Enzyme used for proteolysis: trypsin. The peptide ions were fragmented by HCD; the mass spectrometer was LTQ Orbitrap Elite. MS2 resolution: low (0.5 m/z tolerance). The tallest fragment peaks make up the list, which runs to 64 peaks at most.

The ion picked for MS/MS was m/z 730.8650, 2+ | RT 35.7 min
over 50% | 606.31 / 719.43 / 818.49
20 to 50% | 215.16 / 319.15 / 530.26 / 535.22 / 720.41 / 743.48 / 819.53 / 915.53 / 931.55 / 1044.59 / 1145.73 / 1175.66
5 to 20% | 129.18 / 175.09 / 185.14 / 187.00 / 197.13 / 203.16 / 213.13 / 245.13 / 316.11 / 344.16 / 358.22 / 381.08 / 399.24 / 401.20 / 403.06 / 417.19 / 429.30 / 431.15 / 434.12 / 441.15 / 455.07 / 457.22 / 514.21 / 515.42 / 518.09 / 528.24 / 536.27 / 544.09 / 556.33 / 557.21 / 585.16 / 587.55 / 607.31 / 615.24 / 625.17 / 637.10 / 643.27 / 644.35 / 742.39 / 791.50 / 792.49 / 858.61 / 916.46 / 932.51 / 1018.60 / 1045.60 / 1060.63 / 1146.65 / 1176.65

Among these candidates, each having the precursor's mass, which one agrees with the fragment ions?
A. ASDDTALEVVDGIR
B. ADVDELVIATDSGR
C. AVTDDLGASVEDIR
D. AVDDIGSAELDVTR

B
In terms of matched b and y ions, the counts are 1 for A, 15 for B, 4 for C and 6 for D.

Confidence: secure, 99%
Ion assignments:
m/z 175.09: y1+
m/z 187.00: b2+
m/z 215.16: y2-NH3+
m/z 319.15: y3+
m/z 401.20: b4+
m/z 417.19: y4-NH3+
m/z 434.12: y4+
m/z 530.26: b5+
m/z 535.22: y5+
m/z 536.27: y5+ isotope
m/z 606.31: y6+
m/z 607.31: y6+ isotope
m/z 615.24: a6+
m/z 643.27: b6+
m/z 719.43: y7+
m/z 720.41: y7+ isotope
m/z 742.39: b7+
m/z 818.49: y8+
m/z 819.53: y8+ isotope
m/z 931.55: y9+
m/z 932.51: y9+ isotope
m/z 1060.63: y10+
m/z 1175.66: y11+
m/z 1176.65: y11+ isotope